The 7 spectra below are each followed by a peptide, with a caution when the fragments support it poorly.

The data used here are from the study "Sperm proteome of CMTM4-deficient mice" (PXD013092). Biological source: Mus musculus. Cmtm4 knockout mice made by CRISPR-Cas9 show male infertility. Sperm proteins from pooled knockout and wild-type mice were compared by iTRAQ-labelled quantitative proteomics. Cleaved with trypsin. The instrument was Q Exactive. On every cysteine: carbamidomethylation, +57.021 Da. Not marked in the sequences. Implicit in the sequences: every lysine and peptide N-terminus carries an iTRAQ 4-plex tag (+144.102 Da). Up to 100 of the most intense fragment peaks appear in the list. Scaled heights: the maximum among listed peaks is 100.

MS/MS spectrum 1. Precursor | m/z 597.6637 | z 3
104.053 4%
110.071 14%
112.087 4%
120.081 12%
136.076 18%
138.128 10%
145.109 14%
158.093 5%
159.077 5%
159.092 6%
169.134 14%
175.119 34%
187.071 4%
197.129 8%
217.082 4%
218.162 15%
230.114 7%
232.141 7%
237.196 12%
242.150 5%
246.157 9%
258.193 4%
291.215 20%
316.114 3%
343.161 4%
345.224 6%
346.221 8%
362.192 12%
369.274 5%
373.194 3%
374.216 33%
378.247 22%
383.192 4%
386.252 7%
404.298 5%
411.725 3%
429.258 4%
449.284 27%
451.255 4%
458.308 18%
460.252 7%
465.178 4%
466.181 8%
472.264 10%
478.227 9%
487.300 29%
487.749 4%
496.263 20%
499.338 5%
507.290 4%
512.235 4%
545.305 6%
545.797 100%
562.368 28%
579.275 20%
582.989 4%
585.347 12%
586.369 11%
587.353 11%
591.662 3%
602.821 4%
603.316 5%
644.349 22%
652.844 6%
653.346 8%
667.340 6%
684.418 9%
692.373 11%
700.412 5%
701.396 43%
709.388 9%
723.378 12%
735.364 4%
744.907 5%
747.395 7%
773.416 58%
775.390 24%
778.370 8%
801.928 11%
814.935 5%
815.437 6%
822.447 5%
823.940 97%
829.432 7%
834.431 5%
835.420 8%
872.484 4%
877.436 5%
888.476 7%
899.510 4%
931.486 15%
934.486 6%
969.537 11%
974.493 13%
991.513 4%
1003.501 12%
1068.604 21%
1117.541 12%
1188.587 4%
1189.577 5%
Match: TGAIVDVPVGEELLGR with a sodium ion in place of a proton (+21.982 Da); the site is not settled - probable, 90%
From protein: ATP synthase F(1) complex subunit alpha, mitochondrial (Atp5f1a, Q03265)
Precursor neutral mass: 1789.969 Da
Peak assignments: 175.12 [y1]; 232.14 [y2]; 345.22 [y3]; 458.31 [y4]; 587.35 [y5]; 773.42 [y7]; 872.48 [y8]; 969.54 [y9]; 1068.60 [y10]; 603.32 [y11^2+]; 652.84 [y12^2+]; 709.39 [y13^2+]; 744.91 [y14^2+]; 246.16 [b1]; 374.22 [b3]; 487.30 [b4]; 586.37 [b5]; 723.38 [b6]; 822.45 [b7]; 158.09 [y1-NH3]; 1188.59 [y11-NH3]; 218.16 [a1]; 346.22 [a3]; 591.66 [precursor-H2O^3+]; 242.15 [internal-GAI]; 316.11 [internal-GEE]; 383.19 [internal-PVGE]; 512.24 [internal-PVGEE]; 112.09 [Imm-R-NH3]; 145.11 [intact tag]; 653.35 [y12^2+ 13C]

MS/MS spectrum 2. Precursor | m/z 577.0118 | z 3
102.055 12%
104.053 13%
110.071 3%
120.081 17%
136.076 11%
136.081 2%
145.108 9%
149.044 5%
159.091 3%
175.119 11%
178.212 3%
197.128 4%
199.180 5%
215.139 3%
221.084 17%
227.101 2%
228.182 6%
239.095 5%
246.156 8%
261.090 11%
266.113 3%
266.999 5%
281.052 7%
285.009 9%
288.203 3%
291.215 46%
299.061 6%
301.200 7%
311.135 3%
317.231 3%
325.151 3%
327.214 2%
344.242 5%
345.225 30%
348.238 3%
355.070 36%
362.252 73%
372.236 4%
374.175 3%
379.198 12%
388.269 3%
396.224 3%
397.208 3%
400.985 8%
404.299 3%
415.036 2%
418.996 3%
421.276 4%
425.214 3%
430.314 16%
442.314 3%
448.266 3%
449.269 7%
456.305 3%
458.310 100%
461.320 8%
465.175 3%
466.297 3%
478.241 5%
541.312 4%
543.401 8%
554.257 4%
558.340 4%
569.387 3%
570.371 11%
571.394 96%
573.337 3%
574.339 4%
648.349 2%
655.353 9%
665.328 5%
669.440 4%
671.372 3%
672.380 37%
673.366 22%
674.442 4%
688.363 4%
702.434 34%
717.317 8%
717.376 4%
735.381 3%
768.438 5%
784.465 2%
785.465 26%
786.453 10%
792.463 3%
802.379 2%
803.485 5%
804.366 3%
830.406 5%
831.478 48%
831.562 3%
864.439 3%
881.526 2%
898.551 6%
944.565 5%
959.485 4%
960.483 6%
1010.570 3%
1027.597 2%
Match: TVLIMELINN[Ammonia-loss]VAK - favoured, 70%
Precursor neutral mass: 1728.014 Da
Peak assignments: 291.22 [y1]; 362.25 [y2]; 461.32 [y3]; 558.34 [y4]; 672.38 [y5]; 785.47 [y6]; 898.55 [y7]; 1027.60 [y8]; 246.16 [b1]; 345.23 [b2]; 458.31 [b3]; 571.39 [b4]; 702.43 [b5]; 831.48 [b6]; 944.57 [b7]; 344.24 [y2-H2O]; 541.31 [y4-NH3]; 655.35 [y5-NH3]; 768.44 [y6-NH3]; 881.53 [y7-NH3]; 1010.57 [y8-NH3]; 327.21 [b2-H2O]; 317.23 [a2]; 430.31 [a3]; 543.40 [a4]; 674.44 [a5]; 803.49 [a6]; 261.09 [internal-ME]; 311.14 [internal-NN[Ammonia-loss]V]; 325.15 [internal-INN[Ammonia-loss]]; 374.18 [internal-IME]; 102.06 [Imm-E]; 104.05 [Imm-M]; 145.11 [intact tag]

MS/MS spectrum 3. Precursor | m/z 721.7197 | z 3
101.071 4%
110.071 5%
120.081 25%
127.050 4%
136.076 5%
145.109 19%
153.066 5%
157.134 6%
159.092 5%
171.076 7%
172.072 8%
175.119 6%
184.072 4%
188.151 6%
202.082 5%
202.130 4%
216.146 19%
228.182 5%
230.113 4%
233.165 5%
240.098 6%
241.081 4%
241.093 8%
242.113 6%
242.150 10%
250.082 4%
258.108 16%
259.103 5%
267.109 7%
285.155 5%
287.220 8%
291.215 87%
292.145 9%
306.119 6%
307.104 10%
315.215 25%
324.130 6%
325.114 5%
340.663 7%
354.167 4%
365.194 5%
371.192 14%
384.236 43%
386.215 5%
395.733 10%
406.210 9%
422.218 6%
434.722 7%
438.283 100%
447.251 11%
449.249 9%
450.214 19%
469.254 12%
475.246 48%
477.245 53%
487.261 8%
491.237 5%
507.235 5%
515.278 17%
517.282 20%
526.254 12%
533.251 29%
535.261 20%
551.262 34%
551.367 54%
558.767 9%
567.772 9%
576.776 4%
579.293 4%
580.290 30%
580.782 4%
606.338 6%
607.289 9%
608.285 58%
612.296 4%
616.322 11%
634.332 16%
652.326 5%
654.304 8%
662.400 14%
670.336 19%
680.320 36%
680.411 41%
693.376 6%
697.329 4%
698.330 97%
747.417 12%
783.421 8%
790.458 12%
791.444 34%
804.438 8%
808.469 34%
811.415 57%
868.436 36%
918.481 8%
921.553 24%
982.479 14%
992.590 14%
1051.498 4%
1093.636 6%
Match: M[Oxidation]SATFIGNSTAIQELFK picked at isotope +1 - uncertain, 60%; M[Oxidation]ASTFIGNSTAIQELFK picked at isotope +1 - outside chance, 30%; MSSTFIGNSTAIQELFK picked at isotope +1 - outside chance, 5%
The fragments do not clearly separate these candidates.
Precursor neutral mass: 2162.137 Da (M+1 peak)
Peak assignments for the first candidate: 291.22 [y1]; 438.28 [y2]; 551.37 [y3]; 680.41 [y4]; 808.47 [y5]; 921.55 [y6]; 992.59 [y7]; 1093.64 [y8]; 292.15 [b1]; 450.21 [b3]; 551.26 [b4]; 698.33 [b5]; 811.42 [b6]; 868.44 [b7]; 982.48 [b8]; 662.40 [y4-H2O]; 790.46 [y5-H2O]; 791.44 [y5-NH3]; 395.73 [y5-H2O^2+]; 386.22 [b3-CH4SO]; 487.26 [b4-CH4SO]; 533.25 [b4-H2O]; 634.33 [b5-CH4SO]; 680.32 [b5-H2O]; 747.42 [b6-CH4SO]; 804.44 [b7-CH4SO]; 918.48 [b8-CH4SO]; 1051.50 [b9-H2O]; 422.22 [a3]; 670.34 [a5]; 783.42 [a6]; 172.07 [internal-GN]; 184.07 [internal-NS-H2O]; 202.08 [internal-NS]; 230.11 [internal-QE-CO]; 240.10 [internal-QE-H2O]; 241.09 [internal-GNS-H2O]; 242.15 [internal-IQ]; 258.11 [internal-QE]; 259.10 [internal-GNS]; 285.16 [internal-IGN]; 371.19 [internal-IQE]; 101.07 [Imm-Q]; 120.08 [Imm-F]; 145.11 [intact tag]

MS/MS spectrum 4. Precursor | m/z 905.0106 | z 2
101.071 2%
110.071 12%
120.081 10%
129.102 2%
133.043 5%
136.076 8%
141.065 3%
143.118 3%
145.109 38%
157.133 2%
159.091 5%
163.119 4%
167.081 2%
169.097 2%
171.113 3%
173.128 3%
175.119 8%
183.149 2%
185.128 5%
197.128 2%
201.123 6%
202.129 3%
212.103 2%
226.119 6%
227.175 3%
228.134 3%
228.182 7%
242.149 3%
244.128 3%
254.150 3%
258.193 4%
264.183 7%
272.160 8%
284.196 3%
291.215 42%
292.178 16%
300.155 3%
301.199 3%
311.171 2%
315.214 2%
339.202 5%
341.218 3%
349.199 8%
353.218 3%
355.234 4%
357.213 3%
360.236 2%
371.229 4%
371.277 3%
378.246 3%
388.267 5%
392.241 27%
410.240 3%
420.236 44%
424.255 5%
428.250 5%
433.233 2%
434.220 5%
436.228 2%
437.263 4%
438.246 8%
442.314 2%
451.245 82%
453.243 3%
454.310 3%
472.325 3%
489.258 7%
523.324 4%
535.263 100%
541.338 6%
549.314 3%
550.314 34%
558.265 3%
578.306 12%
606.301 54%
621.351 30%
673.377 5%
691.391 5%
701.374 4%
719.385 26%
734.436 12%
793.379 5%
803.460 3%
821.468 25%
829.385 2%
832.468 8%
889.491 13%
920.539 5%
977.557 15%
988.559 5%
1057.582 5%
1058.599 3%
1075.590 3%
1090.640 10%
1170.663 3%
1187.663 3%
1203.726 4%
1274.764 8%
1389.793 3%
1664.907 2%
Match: FGAN[Deamidated]AILGVSLAVCK - secure, 99%
Modified residues: deamidation on N4
Precursor error: -2.4 ppm
Bond coverage: 14 of 14
Precursor neutral mass: 1808.007 Da
Peak assignments: 291.22 [y1]; 451.25 [y2]; 550.31 [y3]; 621.35 [y4]; 734.44 [y5]; 821.47 [y6]; 920.54 [y7]; 977.56 [y8]; 1090.64 [y9]; 1203.73 [y10]; 1274.76 [y11]; 1389.79 [y12]; 292.18 [b1]; 349.20 [b2]; 420.24 [b3]; 535.26 [b4]; 606.30 [b5]; 719.39 [b6]; 832.47 [b7]; 889.49 [b8]; 988.56 [b9]; 1075.59 [b10]; 433.23 [y2-H2O]; 434.22 [y2-NH3]; 803.46 [y6-H2O]; 701.37 [b6-H2O]; 1057.58 [b10-H2O]; 1170.66 [b11-H2O]; 264.18 [a1]; 392.24 [a3]; 578.31 [a5]; 691.39 [a6]; 143.12 [internal-LG-CO]; 157.13 [internal-AI-CO]; 171.11 [internal-LG]; 173.13 [internal-SL-CO]; 185.13 [internal-AI]; 201.12 [internal-SL]; 226.12 [internal-GVS-H2O]; 227.18 [internal-IL]; 244.13 [internal-GVS]; 254.15 [internal-SLA-H2O]; 272.16 [internal-SLA]; 284.20 [internal-ILG]; 300.16 [internal-N[Deamidated]AI]; 355.23 [internal-AILG]; 357.21 [internal-LGVS]; 371.23 [internal-VSLA]; 120.08 [Imm-F]; 133.04 [Imm-C(cam)]; 145.11 [intact tag]

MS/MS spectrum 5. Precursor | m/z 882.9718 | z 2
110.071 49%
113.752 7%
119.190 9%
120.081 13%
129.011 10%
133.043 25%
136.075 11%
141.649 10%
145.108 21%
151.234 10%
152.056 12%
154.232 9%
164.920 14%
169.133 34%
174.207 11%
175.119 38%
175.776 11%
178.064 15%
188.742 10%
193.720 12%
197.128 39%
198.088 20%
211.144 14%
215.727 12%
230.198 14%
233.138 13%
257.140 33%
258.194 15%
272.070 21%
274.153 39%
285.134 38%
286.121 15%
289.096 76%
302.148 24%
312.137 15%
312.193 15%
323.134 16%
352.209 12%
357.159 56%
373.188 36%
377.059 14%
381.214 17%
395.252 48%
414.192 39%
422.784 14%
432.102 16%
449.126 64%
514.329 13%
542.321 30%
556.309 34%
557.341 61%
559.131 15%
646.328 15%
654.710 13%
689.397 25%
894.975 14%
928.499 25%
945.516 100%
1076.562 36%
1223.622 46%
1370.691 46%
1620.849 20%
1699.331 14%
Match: no peptide assigned
Precursor neutral mass: 1763.929 Da

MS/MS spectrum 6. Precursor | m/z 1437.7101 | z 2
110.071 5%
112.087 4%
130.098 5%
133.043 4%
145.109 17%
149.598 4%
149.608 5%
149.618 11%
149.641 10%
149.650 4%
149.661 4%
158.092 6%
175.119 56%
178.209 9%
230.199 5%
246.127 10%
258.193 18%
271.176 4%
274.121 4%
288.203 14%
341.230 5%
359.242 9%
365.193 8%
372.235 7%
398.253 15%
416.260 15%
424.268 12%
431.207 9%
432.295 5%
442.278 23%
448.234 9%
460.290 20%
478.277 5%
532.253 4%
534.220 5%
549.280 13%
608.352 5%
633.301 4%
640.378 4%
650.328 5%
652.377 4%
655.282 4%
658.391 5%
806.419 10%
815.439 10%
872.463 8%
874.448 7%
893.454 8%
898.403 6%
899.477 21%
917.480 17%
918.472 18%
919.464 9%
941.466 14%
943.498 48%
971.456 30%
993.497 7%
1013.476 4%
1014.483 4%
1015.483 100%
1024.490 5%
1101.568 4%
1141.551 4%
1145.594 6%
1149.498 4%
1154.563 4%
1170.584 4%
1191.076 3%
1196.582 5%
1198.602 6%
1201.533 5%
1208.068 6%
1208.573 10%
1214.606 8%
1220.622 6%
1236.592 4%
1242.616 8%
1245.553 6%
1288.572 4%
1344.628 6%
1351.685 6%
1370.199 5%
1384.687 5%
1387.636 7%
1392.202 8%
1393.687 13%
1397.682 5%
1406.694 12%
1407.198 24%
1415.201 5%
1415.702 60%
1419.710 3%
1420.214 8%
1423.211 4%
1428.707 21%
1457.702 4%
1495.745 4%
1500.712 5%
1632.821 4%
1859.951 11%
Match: LTTPTYGDLNHLVSATMSGVTTCLR and a sodium ion in place of a proton (+21.982 Da), position not fixed by the fragments - probable, 90%
Precursor neutral mass: 2873.406 Da
Peak assignments: 175.12 [y1]; 288.20 [y2]; 448.23 [y3]; 549.28 [y4]; 650.33 [y5]; 806.42 [y7]; 893.45 [y8]; 1024.49 [y9]; 1196.58 [y11]; 1495.75 [y14]; 1632.82 [y15]; 1859.95 [y17]; 1208.07 [y22^2+]; 258.19 [b1]; 359.24 [b2]; 460.29 [b3]; 658.39 [b5]; 1015.48 [b8]; 1242.62 [b10]; 158.09 [y1-NH3]; 271.18 [y2-NH3]; 431.21 [y3-NH3]; 532.25 [y4-NH3]; 633.30 [y5-NH3]; 341.23 [b2-H2O]; 442.28 [b3-H2O]; 640.38 [b5-H2O]; 1154.56 [b21-H2O^2+]; 230.20 [a1]; 432.30 [a3]; 1428.71 [precursor-H2O^2+]; 365.19 [internal-LNH]; 478.28 [internal-LNHL]; 110.07 [Imm-H]; 112.09 [Imm-R-NH3]; 133.04 [Imm-C(cam)]; 145.11 [intact tag]; 1208.57 [y22^2+ 13C]

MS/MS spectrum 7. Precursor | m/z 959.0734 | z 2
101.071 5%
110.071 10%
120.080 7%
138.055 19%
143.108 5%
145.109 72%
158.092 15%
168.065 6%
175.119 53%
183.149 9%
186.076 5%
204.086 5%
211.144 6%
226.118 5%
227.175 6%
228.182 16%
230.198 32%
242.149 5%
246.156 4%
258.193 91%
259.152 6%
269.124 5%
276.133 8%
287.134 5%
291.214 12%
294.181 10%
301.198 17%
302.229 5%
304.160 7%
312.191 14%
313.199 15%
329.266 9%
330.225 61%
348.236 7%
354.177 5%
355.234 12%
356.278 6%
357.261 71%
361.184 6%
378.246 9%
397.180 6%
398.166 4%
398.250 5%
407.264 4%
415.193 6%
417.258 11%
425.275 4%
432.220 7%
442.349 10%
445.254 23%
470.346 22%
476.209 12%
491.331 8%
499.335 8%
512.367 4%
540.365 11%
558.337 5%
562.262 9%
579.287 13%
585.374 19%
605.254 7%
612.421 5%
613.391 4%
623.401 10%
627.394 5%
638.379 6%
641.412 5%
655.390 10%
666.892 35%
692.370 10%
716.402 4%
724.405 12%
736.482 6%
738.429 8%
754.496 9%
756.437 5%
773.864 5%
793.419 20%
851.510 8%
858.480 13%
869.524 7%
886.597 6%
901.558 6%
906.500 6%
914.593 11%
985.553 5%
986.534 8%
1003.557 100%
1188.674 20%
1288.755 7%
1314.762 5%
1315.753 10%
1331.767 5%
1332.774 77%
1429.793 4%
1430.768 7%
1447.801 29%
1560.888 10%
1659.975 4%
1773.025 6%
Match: LVIN[Deamidated]GKPITIFQER - secure, 99%
Modified residues: deamidation on N4
Precursor error: -0.8 ppm
Bond coverage: 13 of 13
Precursor neutral mass: 1916.132 Da
Peak assignments: 175.12 [y1]; 304.16 [y2]; 432.22 [y3]; 579.29 [y4]; 692.37 [y5]; 793.42 [y6]; 906.50 [y7]; 1003.56 [y8]; 638.38 [y9^2+]; 1332.77 [y10]; 666.89 [y10^2+]; 1447.80 [y11]; 724.41 [y11^2+]; 1560.89 [y12]; 258.19 [b1]; 357.26 [b2]; 470.35 [b3]; 585.37 [b4]; 914.59 [b6]; 613.39 [b9^2+]; 158.09 [y1-NH3]; 287.13 [y2-NH3]; 415.19 [y3-NH3]; 562.26 [y4-NH3]; 985.55 [y8-H2O]; 986.53 [y8-NH3]; 1314.76 [y10-H2O]; 1315.75 [y10-NH3]; 1429.79 [y11-H2O]; 1430.77 [y11-NH3]; 230.20 [a1]; 329.27 [a2]; 442.35 [a3]; 886.60 [a6]; 183.15 [internal-PI-CO]; 211.14 [internal-PI]; 276.13 [internal-FQ]; 294.18 [internal-PIT-H2O]; 302.23 [internal-GK-CO]; 312.19 [internal-PIT]; 330.23 [internal-GK]; 425.28 [internal-PITI]; 445.25 [internal-N[Deamidated]GK]; 540.37 [internal-GKPI]; 558.34 [internal-IN[Deamidated]GK]; 101.07 [Imm-Q]; 120.08 [Imm-F]; 145.11 [intact tag]